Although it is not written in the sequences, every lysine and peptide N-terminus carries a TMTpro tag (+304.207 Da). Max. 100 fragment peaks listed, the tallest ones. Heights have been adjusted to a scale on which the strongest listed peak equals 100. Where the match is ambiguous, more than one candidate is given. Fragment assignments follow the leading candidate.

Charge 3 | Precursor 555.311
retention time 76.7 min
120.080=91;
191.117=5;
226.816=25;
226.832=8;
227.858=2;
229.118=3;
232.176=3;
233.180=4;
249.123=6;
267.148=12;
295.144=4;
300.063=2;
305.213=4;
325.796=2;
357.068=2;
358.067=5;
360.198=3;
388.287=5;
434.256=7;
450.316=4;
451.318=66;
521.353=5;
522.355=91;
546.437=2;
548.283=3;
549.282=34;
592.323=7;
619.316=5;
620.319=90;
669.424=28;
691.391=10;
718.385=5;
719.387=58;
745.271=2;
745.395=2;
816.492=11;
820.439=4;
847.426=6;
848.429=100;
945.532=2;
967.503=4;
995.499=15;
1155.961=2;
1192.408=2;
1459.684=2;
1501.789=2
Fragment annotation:
848.429 b5+
522.355 y2+
120.080 imm F
620.319 b3+
451.318 y1+
719.387 b4+
549.282 b2+
669.424 y3+
995.499 b6+
267.148 internal FF-CO
816.492 y4+
691.391 a4+
592.323 a3+
434.256 b1+
820.439 a5+
295.144 internal FF
305.213 cleaved tag
967.503 a6+
229.118 internal VE
945.532 y5+
Potential peptides:
1. EDAVEFFAK: almost certain, 99%
Formula: C65[13C]14H120N12[15N]4O22
Theoretical neutral mass: 1662.9114 Da
Backbone bonds with an ion: 8 of 8
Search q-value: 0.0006
Observed mass: 1662.911 Da

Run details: Cleaved with trypsin. Spectra were acquired on Orbitrap Fusion Lumos.